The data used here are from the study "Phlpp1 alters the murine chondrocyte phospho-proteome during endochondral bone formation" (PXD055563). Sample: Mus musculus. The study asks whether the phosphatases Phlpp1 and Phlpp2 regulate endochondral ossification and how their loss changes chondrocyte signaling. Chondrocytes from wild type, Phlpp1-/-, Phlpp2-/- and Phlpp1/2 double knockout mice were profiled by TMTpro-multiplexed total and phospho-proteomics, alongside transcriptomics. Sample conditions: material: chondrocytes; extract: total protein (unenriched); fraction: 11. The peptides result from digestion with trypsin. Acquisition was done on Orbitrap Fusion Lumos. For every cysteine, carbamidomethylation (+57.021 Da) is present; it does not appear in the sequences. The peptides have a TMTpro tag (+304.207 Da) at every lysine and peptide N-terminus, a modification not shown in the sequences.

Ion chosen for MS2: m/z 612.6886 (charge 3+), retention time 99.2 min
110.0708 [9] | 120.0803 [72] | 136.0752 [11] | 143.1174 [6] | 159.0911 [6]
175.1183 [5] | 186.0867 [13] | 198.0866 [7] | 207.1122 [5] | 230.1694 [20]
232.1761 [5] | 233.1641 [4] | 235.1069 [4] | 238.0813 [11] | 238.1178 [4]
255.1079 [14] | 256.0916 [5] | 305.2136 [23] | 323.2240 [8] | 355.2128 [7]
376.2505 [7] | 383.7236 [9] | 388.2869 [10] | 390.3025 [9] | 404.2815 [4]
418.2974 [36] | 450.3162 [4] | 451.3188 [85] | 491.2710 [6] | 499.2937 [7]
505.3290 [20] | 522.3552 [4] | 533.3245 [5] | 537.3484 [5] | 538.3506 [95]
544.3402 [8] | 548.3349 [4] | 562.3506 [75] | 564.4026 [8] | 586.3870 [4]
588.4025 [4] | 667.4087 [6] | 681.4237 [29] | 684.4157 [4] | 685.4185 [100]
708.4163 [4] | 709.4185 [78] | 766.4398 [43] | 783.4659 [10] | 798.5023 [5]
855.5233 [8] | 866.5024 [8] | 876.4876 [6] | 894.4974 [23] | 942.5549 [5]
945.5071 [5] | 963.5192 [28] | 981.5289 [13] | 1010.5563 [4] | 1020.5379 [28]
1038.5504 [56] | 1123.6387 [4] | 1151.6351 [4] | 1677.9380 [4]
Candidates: {"LSGFGQSGIFSK": "confident"}
Mods: only the fixed ones | Formula: C72[13C]14H136N16[15N]4O23 | Precursor mass error: +0.1 ppm | Explained intensity: 80% | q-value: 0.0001 | Protein: Alpha-methylacyl-CoA racemase (Amacr, O09174)
Fragment matches: 120.08 = imm. F; 186.09 = internal GQ; 207.11 = internal FS-CO; 235.11 = internal FS; 305.21 = cleaved tag; 390.30 = a1; 418.30 = b1; 451.32 = y1; 505.33 = b2; 538.35 = y2; 544.34 = b3-H2O; 562.35 = b3; 667.41 = y3-H2O; 681.42 = a4; 685.42 = y3; 709.42 = b4; 766.44 = b5; 798.50 = y4; 855.52 = y5; 866.50 = a6; 876.49 = b6-H2O; 894.50 = b6; 942.55 = y6; 963.52 = b7-H2O; 981.53 = b7; 1010.56 = a8; 1020.54 = b8-H2O; 1038.55 = b8; 1123.64 = a9; 1151.64 = b9